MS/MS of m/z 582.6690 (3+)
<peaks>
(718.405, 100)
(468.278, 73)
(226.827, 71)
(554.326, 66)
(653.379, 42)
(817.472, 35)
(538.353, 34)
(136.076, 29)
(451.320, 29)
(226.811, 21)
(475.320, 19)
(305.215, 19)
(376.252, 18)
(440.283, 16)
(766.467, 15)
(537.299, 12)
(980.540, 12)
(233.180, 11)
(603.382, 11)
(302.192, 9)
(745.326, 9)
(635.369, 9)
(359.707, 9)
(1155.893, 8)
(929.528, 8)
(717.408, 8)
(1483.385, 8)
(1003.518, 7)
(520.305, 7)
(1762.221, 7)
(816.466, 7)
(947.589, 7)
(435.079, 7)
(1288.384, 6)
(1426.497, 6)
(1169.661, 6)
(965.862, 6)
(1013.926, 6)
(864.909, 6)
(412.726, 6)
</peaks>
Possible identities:
* [+304.2071]-AVQDVYLDSK[+304.2071], near certain, 99%
PTMs: a TMTpro tag on the N-terminus and a TMTpro tag on K10
Precursor error: -0.3 ppm
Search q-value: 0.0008
Observed mass: 1744.985 Da
Peptide ends: one end was not made by the enzyme
Annotation: 451.32 -> y1 +K[+304.2071]; 538.35 -> y2 +S; 653.38 -> y3 +D; 766.47 -> y4 +L; 929.53 -> y5 +Y; 376.25 -> b1 +[+304.2071]-A; 475.32 -> b2 +V; 603.38 -> b3 +Q; 718.41 -> b4 +D; 817.47 -> b5 +V; 980.54 -> b6 +Y; 635.37 -> y3-H2O; 136.08 -> Imm-Y; 305.22 -> cleaved tag

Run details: Proteins were cut into peptides with trypsin. Instrument: Orbitrap Fusion Lumos.